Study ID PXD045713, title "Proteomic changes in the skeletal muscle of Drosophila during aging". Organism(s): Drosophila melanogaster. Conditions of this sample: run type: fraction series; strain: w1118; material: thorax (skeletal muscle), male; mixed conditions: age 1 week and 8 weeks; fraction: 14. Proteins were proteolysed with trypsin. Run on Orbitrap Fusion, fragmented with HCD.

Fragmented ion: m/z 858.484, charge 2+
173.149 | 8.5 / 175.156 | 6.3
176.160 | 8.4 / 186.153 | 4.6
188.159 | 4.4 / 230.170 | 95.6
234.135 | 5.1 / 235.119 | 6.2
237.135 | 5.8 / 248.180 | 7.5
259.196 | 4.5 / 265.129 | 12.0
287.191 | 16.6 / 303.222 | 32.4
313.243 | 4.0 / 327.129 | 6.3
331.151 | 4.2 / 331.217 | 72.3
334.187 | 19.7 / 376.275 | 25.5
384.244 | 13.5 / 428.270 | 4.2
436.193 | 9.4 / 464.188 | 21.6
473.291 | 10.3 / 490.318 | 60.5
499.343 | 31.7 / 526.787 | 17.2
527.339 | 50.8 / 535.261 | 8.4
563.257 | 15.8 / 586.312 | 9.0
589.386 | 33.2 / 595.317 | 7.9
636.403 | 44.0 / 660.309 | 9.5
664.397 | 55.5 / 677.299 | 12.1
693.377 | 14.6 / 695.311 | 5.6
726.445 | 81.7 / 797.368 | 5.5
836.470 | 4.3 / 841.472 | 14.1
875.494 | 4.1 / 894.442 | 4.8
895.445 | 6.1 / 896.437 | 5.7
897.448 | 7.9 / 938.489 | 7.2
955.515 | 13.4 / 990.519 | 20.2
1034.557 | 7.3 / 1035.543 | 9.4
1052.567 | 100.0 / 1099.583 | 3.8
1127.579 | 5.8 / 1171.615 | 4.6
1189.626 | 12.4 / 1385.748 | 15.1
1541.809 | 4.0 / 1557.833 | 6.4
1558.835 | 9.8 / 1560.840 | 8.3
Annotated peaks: 376.275 [y_1 +K(tmt)], 490.318 [y_2 +N], 589.386 [y_3 +V], 726.445 [y_4 +H], 841.472 [y_5 +D], 955.515 [y_6 +N], 1052.567 [y_7 +P], 526.787 [y_7^2], 1189.626 [y_8 +H], 595.317 [y_8^2], 1385.748 [y_10 +PV], 693.377 [y_10^2], 331.217 [b_1 +(tmt)-T], 428.270 [b_2 +P], 527.339 [b_3 +V], 664.397 [b_4 +H], 875.494 [b_6 +PN], 990.519 [b_7 +D], 1127.579 [b_8 +H], 473.291 [y_2-NH3], 938.489 [y_6-NH3], 1034.557 [y_7-H2O], 1035.543 [y_7-NH3], 1171.615 [y_8-H2O], 586.312 [y_8-H2O^2], 303.222 [a_1], 499.343 [a_3], 636.403 [a_4], 1099.583 [a_8], 235.119 [internal HP], 237.135 [internal VH], 327.129 [internal PND], 334.187 [internal PVH], 464.188 [internal HPND], 563.257 [internal PNDHV], 660.309 [internal PVHPND], 677.299 [internal PNDHVN], 230.170 [intact tag]
First choice: (tmt)-TPVHPNDHVNK(tmt)
Confidence: very high, 99%
Could also be: none close
Elemental formula: C70[13C]8H124N20[15N]2O21; Calculated mass: 1714.9520 Da; Matched intensity: 84%; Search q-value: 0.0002; Neutral mass: 1714.953 Da; Order taken from the database: none